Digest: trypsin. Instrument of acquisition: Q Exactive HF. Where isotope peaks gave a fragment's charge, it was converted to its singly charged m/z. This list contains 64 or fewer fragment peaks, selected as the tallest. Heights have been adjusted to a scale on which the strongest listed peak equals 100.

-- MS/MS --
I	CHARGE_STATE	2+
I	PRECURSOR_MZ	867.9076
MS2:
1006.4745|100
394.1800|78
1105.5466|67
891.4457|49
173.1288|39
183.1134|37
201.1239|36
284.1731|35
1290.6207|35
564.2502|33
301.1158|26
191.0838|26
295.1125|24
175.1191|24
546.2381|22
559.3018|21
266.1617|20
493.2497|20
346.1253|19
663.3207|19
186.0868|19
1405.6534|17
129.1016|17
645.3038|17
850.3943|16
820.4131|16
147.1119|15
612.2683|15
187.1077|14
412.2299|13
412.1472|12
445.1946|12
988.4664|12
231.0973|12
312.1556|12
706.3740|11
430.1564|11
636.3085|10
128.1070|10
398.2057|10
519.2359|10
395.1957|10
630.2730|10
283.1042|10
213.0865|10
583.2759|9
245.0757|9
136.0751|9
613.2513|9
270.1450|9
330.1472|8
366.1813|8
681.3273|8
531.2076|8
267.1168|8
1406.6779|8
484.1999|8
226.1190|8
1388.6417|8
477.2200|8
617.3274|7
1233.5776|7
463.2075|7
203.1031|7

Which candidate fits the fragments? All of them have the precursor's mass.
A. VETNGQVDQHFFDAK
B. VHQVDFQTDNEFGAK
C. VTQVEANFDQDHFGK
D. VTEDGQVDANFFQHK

D

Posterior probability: 0.99
Labelled peaks:
129.10 → y1-H2O
147.11 → y1
173.13 → a2
183.11 → b2-H2O
186.09 → int. GQ
201.12 → b2
203.10 → int. TE-CO
213.09 → int. TE-H2O
231.10 → int. TE
245.08 → int. ED
266.16 → y2-H2O
284.17 → y2
301.12 → int. DGQ
312.16 → b3-H2O
346.13 → int. TED
412.23 → y3
430.16 → int. EDGQ
445.19 → b4
484.20 → b5-H2O
559.30 → y4
612.27 → b6-H2O
613.25 → b6-NH3
630.27 → b6
706.37 → y5
820.41 → y6
891.45 → y7
988.47 → y8-H2O
1006.47 → y8
1105.55 → y9
1290.62 → y11
1388.64 → y12-NH3
1405.65 → y12